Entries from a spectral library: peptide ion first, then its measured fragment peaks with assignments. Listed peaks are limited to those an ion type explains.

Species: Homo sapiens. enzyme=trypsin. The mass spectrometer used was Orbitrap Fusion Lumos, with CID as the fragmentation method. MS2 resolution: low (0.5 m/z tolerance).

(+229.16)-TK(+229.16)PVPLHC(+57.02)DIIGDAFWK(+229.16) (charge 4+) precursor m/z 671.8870
355.36  33 = y3 2+,
376.26  227 = y1,
377.26  46 = y1 isotope,
503.20  358 = b9 3+,
540.95  523 = b10 3+,
547.85  27 = b6 2+,
562.32  512 = y2,
563.35  181 = y2 isotope,
578.61  473 = b11 3+,
597.66  180 = b12 3+,
616.63  74 = b7 2+,
635.99  889 = b13 3+,
659.67  999 = b14 3+,
708.74  512 = b15 3+,
709.41  243 = y3,
710.41  105 = y3 isotope,
754.10  35 = b9 2+,
780.44  76 = y4,
781.44  50 = y4 isotope,
810.61  77 = b10 2+,
895.62  81 = b12 2+ or y5,
952.55  166 = y6,
988.84  187 = b14 2+,
1062.44  138 = b15 2+,
1065.52  38 = y7
P(correct): 99%

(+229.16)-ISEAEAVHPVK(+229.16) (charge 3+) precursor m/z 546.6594
286.77  72 = y3 2+,
355.28  165 = y4 2+,
376.30  105 = y1,
380.70  130 = b5 2+,
415.82  54 = b6 2+,
440.35  97 = y6 2+,
475.34  72 = y2,
533.84  475 = b8 2+,
559.34  24 = b3,
572.40  999 = y3,
573.36  100 = y3 isotope,
632.32  21 = b10 2+,
709.43  45 = y4,
759.39  108 = b5,
760.36  16 = b5 isotope,
830.44  171 = b6,
831.37  28 = b6 isotope,
929.46  481 = b7,
930.47  80 = b7 isotope,
1066.56  26 = b8
P(correct): 99%

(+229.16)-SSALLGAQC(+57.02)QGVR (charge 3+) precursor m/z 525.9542
175.05  119 = y1,
274.18  55 = y2,
331.20  206 = y3,
374.24  129 = y6 2+,
379.63  624 = b6 2+,
404.20  161 = b2,
409.79  104 = y7 2+,
415.27  726 = b7 2+,
438.29  386 = y8 2+,
459.25  172 = y4,
475.24  54 = b3,
479.28  155 = b8 2+,
494.84  143 = y9 2+,
559.38  263 = b9 2+,
588.35  379 = b4,
589.31  41 = b4 isotope,
619.27  446 = y5,
620.27  51 = y5 isotope,
651.82  281 = b11 2+,
701.45  999 = b5 or b12 2+,
747.35  352 = y6,
748.30  57 = y6 isotope,
758.44  192 = b6,
818.41  64 = y7,
829.40  118 = b7,
875.37  185 = y8,
876.31  29 = y8 isotope,
957.53  100 = b8
P(correct): 99%